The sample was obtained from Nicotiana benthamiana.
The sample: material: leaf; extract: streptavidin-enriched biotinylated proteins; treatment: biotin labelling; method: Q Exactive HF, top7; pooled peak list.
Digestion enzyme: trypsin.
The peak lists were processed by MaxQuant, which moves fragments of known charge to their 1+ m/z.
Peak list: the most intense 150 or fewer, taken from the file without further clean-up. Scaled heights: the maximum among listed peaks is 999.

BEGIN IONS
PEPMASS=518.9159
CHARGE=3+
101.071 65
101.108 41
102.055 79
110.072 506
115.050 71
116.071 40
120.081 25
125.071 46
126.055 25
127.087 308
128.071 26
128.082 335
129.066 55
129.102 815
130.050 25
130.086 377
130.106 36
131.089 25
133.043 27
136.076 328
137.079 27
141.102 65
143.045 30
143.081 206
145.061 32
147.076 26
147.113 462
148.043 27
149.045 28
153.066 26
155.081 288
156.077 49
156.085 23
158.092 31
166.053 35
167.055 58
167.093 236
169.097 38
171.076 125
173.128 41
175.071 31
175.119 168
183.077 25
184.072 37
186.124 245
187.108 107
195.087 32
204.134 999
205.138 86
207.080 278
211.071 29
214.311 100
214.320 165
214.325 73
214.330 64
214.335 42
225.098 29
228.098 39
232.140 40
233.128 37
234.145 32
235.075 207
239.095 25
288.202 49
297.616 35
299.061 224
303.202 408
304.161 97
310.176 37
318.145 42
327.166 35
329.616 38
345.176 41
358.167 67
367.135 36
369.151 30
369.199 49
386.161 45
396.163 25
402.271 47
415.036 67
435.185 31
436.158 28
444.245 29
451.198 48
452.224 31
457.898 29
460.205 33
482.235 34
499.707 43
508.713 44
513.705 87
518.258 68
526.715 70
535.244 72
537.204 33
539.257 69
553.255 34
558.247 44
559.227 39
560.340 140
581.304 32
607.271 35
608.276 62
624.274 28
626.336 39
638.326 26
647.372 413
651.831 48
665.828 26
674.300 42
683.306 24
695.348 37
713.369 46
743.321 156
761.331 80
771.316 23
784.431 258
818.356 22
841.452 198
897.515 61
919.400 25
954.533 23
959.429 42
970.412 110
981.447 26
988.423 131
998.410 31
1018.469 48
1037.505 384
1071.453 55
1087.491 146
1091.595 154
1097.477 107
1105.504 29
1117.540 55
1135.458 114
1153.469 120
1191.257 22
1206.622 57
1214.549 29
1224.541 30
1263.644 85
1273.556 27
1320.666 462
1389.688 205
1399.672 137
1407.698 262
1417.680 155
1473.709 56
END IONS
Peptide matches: {"M[+15.9949]SGGDH[+57.0215]IHSGTVVGK": 0.85}
Molecular formula: C63H103N21O23S
Calculated monoisotopic mass: 1553.7256 Da
Mass error: +0.1 ppm
Intensity explained: 51%
Backbone bonds with an ion: 14 of 14
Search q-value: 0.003
Interpreted peaks: immonium K at 101.108, immonium H at 110.072, int. GG at 115.050, y1-18 at 129.102, y1-17 at 130.086, y1-18+i at 130.106, y1-17+i at 131.089, int. SG at 145.061, y1 at 147.113, b2-64 at 171.076, y2-18 at 186.124, y2-17 at 187.108, y2 at 204.134, y2+i at 205.138, a2 at 207.080, int. HS at 225.098, b3-64 at 228.098, b2 at 235.075, y3 at 303.202, b6^2 at 329.616, int. SGTV at 345.176, int. GDH[+57.0215] at 367.135, b7^2 at 386.161, y4 at 402.271, b10^2 at 526.715, y6 at 560.340, y7 at 647.372, y13-18^2 at 651.831, y14-18^2 at 695.348, b7 at 771.316, y8 at 784.431, y9 at 897.515, b10-64 at 988.423, y10 at 1091.595, b11-18 at 1135.458, b11 at 1153.469, y11 at 1206.622, y12 at 1263.644, y13 at 1320.666, y14-18 at 1389.688, y14 at 1407.698